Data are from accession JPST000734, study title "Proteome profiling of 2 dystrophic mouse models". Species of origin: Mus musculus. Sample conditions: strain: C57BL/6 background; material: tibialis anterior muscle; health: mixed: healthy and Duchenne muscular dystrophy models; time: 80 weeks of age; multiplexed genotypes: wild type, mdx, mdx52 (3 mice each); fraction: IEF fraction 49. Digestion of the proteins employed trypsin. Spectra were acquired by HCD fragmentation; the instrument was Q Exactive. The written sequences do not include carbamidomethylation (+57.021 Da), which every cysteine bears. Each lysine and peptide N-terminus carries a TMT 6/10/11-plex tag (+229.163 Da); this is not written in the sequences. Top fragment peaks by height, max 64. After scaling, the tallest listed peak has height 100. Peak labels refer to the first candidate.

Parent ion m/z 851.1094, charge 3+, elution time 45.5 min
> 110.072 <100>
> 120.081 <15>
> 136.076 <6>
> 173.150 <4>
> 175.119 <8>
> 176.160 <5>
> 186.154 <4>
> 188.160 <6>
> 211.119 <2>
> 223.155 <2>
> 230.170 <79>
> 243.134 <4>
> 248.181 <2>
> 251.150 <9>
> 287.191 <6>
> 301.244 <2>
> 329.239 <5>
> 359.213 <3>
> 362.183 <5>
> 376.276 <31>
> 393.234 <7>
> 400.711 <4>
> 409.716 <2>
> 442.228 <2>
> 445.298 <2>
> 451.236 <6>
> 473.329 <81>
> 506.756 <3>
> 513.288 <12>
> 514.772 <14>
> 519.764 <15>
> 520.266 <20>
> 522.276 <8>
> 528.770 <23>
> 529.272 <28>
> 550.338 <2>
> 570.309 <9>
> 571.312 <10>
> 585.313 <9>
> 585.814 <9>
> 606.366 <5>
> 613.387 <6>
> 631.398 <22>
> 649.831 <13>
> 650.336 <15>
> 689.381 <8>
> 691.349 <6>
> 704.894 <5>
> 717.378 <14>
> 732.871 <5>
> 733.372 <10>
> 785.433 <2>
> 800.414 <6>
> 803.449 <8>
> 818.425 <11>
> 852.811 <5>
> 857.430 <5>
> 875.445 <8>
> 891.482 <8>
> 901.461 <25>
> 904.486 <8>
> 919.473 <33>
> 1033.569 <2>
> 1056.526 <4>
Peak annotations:
376.276,y(1) +K
473.329,y(2) +P
631.398,y(4) +GT
803.449,y(6) +GD
904.486,y(7) +T
287.191,b(1) +G
513.288,b(3) +PE
570.309,b(4) +G
717.378,b(5) +F
818.425,b(6) +T
919.473,b(7) +T
1056.526,b(8) +H
528.770,b(8)(2+)
585.313,b(9)(2+) +L
649.831,b(10)(2+) +E
613.387,y(4)-18
785.433,y(6)-18
800.414,b(6)-18
901.461,b(7)-18
519.764,b(8)-18(2+)
691.349,b(11)-18(2+)
689.381,a(5)
891.482,a(7)
223.155,int. HL-28
243.134,int. LE
251.150,int. HL
110.072,imm(H)
120.081,imm(F)
230.170,cleaved tag
520.266,b(8)-18(2+)+i
529.272,b(8)(2+)+i
585.814,b(9)(2+)+i
650.336,b(10)(2+)+i
Best hit: GPEGFTTHLETTFTGDGTPK
Match probability: 0.99
Elemental formula: C108[13C]8H177N25[15N]2O37; Calculated mass: 2550.3008 Da; Precursor error: +2.2 ppm; Intensity explained: 80%; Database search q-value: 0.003; Neutral mass: 2550.306 Da